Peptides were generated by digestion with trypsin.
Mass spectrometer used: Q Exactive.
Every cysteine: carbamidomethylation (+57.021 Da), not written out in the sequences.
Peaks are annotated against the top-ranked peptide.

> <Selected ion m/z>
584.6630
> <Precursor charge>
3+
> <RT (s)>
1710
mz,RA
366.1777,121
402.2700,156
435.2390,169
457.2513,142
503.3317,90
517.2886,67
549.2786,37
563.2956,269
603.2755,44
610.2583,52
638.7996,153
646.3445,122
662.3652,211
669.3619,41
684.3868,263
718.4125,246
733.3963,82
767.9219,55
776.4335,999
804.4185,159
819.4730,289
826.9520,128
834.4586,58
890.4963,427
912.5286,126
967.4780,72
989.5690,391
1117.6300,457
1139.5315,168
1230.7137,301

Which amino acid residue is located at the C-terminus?
The residue is lysine (K).

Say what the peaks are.
y7 (718.4125); y8 +T (819.4730); y9 +A (890.4963); y10 +V (989.5690); y11 +Q (1117.6300); y12 +L (1230.7137); y13^2+ +H (684.3868); y15^2+ +PS (776.4335); y16^2+ +T (826.9520); y15-NH3^2+ (767.9219); int(PSHL) (435.2390); int(PSHLQ) (563.2956); int(PSHLQV) (662.3652)

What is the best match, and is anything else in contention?
VTPSHLQVATSQGLSVK (high)
Probable co-eluting peptide: LM(+15.99)DVHGDYSAEDVGVK [z=3] - y6 (646.3445); y8 (804.4185); y9 (967.4780); y11 (1139.5315)